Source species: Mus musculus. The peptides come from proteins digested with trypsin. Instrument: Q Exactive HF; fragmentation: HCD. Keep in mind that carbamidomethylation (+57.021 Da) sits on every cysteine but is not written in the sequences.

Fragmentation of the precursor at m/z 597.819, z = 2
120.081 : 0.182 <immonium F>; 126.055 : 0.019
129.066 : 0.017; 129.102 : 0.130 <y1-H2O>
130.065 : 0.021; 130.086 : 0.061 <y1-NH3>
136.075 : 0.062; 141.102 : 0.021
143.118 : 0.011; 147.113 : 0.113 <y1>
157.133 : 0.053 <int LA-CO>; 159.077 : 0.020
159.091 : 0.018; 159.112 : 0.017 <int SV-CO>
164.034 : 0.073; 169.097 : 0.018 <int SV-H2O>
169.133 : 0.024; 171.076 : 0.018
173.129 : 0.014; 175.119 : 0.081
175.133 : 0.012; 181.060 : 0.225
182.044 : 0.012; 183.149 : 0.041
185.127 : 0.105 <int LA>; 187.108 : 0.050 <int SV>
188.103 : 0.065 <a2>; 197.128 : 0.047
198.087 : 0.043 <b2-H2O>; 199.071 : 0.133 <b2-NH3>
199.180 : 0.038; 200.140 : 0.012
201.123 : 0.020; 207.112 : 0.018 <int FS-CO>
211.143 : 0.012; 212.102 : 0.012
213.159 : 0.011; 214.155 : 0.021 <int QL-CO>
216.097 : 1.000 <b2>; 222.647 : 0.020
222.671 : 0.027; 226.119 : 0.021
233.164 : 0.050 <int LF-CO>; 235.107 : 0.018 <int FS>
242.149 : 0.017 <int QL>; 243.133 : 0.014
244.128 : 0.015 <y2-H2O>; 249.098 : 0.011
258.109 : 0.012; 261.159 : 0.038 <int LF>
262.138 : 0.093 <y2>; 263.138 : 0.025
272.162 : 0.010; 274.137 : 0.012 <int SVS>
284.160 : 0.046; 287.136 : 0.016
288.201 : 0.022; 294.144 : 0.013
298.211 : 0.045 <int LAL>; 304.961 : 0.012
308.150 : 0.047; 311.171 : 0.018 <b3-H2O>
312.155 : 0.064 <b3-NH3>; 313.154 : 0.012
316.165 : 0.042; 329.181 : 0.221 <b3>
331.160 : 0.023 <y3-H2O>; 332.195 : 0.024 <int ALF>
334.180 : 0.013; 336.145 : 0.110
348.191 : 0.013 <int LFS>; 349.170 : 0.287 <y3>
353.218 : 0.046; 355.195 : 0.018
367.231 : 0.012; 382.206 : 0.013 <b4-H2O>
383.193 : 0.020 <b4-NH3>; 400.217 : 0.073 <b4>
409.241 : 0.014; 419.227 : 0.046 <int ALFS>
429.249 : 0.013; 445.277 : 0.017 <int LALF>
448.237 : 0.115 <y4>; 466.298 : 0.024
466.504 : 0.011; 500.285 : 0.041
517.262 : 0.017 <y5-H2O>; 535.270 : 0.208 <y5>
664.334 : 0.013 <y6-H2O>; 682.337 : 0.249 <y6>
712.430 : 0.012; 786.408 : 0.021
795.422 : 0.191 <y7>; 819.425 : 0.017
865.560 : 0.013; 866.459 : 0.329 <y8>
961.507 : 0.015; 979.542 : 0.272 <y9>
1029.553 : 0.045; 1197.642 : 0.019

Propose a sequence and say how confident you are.
SQLALFSVSDK (prob. 99%)

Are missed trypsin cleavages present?
No site was missed.

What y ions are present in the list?
y1, y2, y3, y4, y5, y6, y7, y8 and y9.